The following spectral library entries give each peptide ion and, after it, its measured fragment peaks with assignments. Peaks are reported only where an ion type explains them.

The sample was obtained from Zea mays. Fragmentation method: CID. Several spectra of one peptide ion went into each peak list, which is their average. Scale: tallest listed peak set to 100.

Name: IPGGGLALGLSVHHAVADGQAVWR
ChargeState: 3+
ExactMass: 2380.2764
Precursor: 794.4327
mz_array: [382.2082, 586.8370, 605.3008, 655.3667, 673.8248, 679.4069, 690.8769, 756.7244, 757.0655, 788.7512, 833.4460, 851.9293, 902.4321, 908.4826, 943.9846, 944.4927, 983.5040, 1001.4998, 1057.5399, 1072.5503, 1086.0660]
intensity_array: [6, 8, 18, 12, 6, 11, 11, 56, 100, 14, 6, 19, 6, 14, 7, 15, 7, 12, 8, 9, 24]
assignment: ["b5", "b13²⁺", "y11²⁺", "b14²⁺", "y12²⁺", "b8", "b15²⁺", "y23³⁺", "y23³⁺ isotope", "precursor-NH3³⁺", "b18²⁺", "y16²⁺", "y8", "y17²⁺", "y18²⁺", "y18²⁺ isotope", "y9-H2O", "y9", "y21²⁺", "y10", "y22²⁺"]
ID confidence: 0.99

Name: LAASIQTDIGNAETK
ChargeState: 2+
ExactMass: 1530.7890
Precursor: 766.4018
mz_array: [256.1602, 325.1806, 428.2805, 438.2586, 456.2773, 562.2709, 584.3241, 619.2982, 665.3331, 667.3670, 685.3787, 700.8428, 709.8435, 732.3818, 757.3865, 847.4015, 948.4466, 970.5059, 1076.5126, 1077.5150, 1189.5935]
intensity_array: [14, 39, 19, 28, 16, 19, 17, 91, 20, 14, 23, 17, 28, 21, 36, 100, 76, 14, 94, 96, 19]
assignment: ["b3", "b4-H2O", "a5", "b5-H2O", "b5", "y5", "b6", "y6", "y13-H2O²⁺", "b7-H2O", "b7", "y14-H2O²⁺", "y14²⁺", "y7", "precursor-H2O²⁺", "y8", "y9", "b10", "y10", "y10 isotope", "y11"]
ID confidence: 0.99

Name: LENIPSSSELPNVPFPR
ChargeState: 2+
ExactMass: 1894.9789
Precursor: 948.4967
mz_array: [243.1322, 357.1708, 442.2588, 470.2536, 516.2846, 567.3044, 713.8571, 826.4469, 828.3968, 939.5270, 957.4368, 1070.5208, 1426.7172]
intensity_array: [12, 99, 76, 100, 55, 8, 74, 80, 10, 16, 9, 18, 62]
assignment: ["b2", "b3", "a4", "b4", "y4", "b5", "y13²⁺", "y7", "b8", "y8", "b9", "b10", "y13"]
ID confidence: 0.99

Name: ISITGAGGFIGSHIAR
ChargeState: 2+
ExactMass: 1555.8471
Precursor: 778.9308
mz_array: [296.1914, 302.1647, 359.1871, 359.2340, 397.2395, 415.2483, 472.2677, 496.2903, 507.7696, 525.2957, 571.7984, 583.3222, 613.3157, 622.3220, 639.3364, 640.3429, 657.3482, 678.8634, 713.3727, 722.3784, 753.4256, 769.9167, 776.4183, 786.4013, 804.4127, 900.4935, 957.5144, 1014.5347, 1085.5728, 1142.5911, 1243.6381]
intensity_array: [14, 8, 6, 9, 7, 17, 7, 13, 8, 7, 17, 17, 7, 60, 7, 73, 6, 30, 7, 27, 53, 20, 7, 9, 10, 27, 46, 100, 38, 71, 45]
assignment: ["b3-H2O", "internal SIT", "internal SITG", "y3", "b4-H2O", "b4", "b5", "y4", "y10²⁺", "b6-H2O", "y12²⁺", "y5", "y13-H2O²⁺", "y13²⁺", "b8-H2O", "y6", "b8", "y14²⁺", "y15-H2O²⁺", "y15²⁺", "y7", "precursor-H2O²⁺", "a9", "b9-H2O", "b9", "y8", "y9", "y10", "y11", "y12", "y13"]
ID confidence: 0.99

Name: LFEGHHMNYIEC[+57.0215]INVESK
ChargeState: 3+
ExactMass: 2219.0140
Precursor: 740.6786
mz_array: [483.7088, 565.2389, 576.2888, 621.7815, 686.3012, 689.3717, 702.9754, 734.9965, 766.3172, 849.4021, 852.3749, 879.8784, 978.4419, 980.4280, 1053.9561, 1091.5231, 1129.4766]
intensity_array: [28, 72, 28, 44, 28, 29, 12, 22, 24, 49, 18, 15, 100, 52, 16, 15, 16]
assignment: ["b8²⁺", "b9²⁺", "y5", "b10²⁺", "b11²⁺", "y6", "y17³⁺", "precursor-NH3³⁺", "b12²⁺", "y7", "b7", "b14²⁺", "y8", "y16²⁺", "y17²⁺", "y9", "b9"]
ID confidence: 0.99